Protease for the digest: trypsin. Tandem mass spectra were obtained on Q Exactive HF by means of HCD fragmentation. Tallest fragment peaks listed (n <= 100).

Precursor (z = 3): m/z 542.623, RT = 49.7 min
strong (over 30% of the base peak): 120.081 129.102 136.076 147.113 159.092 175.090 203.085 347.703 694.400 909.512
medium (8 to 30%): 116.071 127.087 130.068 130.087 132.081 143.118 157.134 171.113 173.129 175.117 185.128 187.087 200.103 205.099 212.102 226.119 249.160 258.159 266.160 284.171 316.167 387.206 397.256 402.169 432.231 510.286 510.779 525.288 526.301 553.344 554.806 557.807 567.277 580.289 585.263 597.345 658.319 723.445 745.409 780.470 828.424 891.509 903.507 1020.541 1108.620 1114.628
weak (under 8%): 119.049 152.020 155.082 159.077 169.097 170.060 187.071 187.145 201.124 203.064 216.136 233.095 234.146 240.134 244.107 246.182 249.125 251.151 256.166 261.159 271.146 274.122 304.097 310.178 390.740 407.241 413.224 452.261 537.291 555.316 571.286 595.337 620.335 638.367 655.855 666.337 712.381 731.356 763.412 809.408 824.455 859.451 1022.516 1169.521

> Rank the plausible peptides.
1. MAIAMAQEGGIGVLHK: near certain, 99%

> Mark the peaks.
y1-H2O: 129.102
y1-NH3: 130.087
y1: 147.113
a2: 175.090
b2: 203.085
internal-AIA: 256.166
y2-H2O: 266.160
internal-AMA: 274.122
y2: 284.171
b3: 316.167
b4: 387.206
y8^2+: 390.740
y3: 397.256
internal-GVLH: 407.241
y10-H2O^2+: 510.286
y10-NH3^2+: 510.779
y5: 553.344
y11^2+: 554.806
y12^2+: 620.335
y13^2+: 655.855
y14^2+: 712.381
y7: 723.445
y8: 780.470
y9-H2O: 891.509
y9: 909.512
y10-NH3: 1020.541
y11: 1108.620
Probable second peptide in the scan: VAWVDDDGEIHVNR, 3+, precursor 542.26. Ions: b2 171.113, y1 175.117, y4 525.288, b5 571.286, y5 638.367, y10 1169.521